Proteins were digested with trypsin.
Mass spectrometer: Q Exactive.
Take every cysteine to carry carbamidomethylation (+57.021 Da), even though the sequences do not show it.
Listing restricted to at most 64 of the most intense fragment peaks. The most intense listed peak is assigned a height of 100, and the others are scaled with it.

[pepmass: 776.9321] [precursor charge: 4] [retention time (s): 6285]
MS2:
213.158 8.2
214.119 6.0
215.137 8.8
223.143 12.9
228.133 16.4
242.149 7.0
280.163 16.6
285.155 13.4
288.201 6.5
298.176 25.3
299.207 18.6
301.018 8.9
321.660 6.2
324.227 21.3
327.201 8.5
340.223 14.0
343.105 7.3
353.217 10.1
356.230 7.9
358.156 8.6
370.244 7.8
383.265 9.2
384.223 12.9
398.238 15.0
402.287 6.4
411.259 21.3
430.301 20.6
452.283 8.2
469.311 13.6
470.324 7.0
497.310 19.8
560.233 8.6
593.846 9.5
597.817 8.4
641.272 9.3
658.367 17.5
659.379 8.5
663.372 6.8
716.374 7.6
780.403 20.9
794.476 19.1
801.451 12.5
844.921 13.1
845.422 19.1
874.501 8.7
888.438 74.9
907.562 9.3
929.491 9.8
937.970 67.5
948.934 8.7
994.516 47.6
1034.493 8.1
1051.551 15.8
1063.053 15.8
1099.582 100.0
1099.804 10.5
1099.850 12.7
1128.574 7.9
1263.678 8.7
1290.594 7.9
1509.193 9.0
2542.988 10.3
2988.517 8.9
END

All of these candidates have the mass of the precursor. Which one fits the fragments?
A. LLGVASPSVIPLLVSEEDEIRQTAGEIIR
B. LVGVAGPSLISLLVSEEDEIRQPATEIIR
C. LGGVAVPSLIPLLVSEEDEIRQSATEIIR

C, which is LGGVAVPSLIPLLVSEEDEIRQSATEIIR. The b and y ions that match come to 2 for A, 7 for B and 15 for C.

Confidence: 99%
Ions assigned:
1099.582  y19++
888.438  y15++
937.970  y16++
994.516  y17++
298.176  int(PSL)
411.259  int(PSLI)
324.227  int(LIP)
780.403  y13++
497.310  b6
794.476  b9
845.422  y14++ 13C
299.207  a4
658.367  y11++
280.163  int(PSL-H2O)
228.133  b3
398.238  b5
469.311  a6
285.155  int(GGVA)
844.921  y14++
593.846  y10++
907.562  b10
327.201  b4
213.158  int(LV)
370.244  a5
663.372  b8-H2O
288.201  y2
214.119  int(GGV)